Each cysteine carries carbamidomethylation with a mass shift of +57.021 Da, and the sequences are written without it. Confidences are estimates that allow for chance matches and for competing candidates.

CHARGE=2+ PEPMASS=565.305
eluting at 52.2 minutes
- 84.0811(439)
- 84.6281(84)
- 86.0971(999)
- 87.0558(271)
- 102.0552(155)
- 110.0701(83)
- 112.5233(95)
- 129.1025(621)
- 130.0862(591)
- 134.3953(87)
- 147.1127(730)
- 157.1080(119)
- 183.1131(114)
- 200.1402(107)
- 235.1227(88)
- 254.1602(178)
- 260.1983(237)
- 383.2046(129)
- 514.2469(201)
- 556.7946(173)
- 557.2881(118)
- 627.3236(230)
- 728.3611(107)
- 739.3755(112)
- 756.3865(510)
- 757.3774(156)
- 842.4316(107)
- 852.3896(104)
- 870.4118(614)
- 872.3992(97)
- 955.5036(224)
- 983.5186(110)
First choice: RPEMLENLK
Conf.: near certain
Other contenders: none found
PTMs: none | Chemical formula: C48H84N14O15S | Calculated monoisotopic mass: 1128.5961 Da | Matched intensity: 74% | Source protein: Aspartate--tRNA ligase (aspS, Q04I59) | Organism: Streptococcus pneumoniae | Observed mass: 1128.595 Da | Order not shown by the fragments: R1-P2, E6-N7
Fragment assignments: K-NH3 immonium = 84.0811, L/I immonium = 86.0971, N immonium = 87.0558, E immonium = 102.0552, y1-H2O = 129.1025, y1-NH3 = 130.0862, y1 = 147.1127, b2 = 254.1602, y2 = 260.1983, b3 = 383.2046, b4 = 514.2469, precursor-NH3²⁺ = 556.7946, b5 = 627.3236, b7-H2O = 852.3896, b7 = 870.4118, y8-H2O = 955.5036

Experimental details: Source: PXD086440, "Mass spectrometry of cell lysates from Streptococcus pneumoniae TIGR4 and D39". The study covers Streptococcus pneumoniae TIGR4 and Streptococcus pneumoniae D39. The digest was prepared with trypsin. Instrument | Q Exactive HF.